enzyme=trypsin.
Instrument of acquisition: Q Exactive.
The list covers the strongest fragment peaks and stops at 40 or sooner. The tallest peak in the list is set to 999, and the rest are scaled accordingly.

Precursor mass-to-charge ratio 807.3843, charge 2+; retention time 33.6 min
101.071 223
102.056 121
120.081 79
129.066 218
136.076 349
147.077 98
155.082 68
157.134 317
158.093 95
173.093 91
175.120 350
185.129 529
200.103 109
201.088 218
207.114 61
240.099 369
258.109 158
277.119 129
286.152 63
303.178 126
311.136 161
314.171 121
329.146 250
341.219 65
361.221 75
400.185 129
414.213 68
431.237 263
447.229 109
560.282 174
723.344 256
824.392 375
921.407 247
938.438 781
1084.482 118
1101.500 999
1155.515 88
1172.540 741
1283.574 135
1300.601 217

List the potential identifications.
IAEQAYNTYEQQR [0.99]

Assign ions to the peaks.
[(175.120, "y(1)"), (303.178, "y(2)"), (431.237, "y(3)"), (560.282, "y(4)"), (723.344, "y(5)"), (824.392, "y(6)"), (938.438, "y(7)"), (1101.500, "y(8)"), (1172.540, "y(9)"), (1300.601, "y(10)"), (185.129, "b(2)"), (314.171, "b(3)"), (158.093, "y(1)-NH3"), (286.152, "y(2)-NH3"), (414.213, "y(3)-NH3"), (921.407, "y(7)-NH3"), (1084.482, "y(8)-NH3"), (1155.515, "y(9)-NH3"), (1283.574, "y(10)-NH3"), (157.134, "a(2)"), (173.093, "internal-AE-CO"), (200.103, "internal-QA"), (201.088, "internal-AE"), (240.099, "internal-EQ-H2O"), (258.109, "internal-EQ"), (311.136, "internal-AEQ-H2O"), (329.146, "internal-AEQ"), (400.185, "internal-AEQA"), (101.071, "imm. Q"), (102.056, "imm. E"), (136.076, "imm. Y")]

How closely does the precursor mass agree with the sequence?
Referenced to the computed m/z of 807.3814, the error is +3.7 ppm.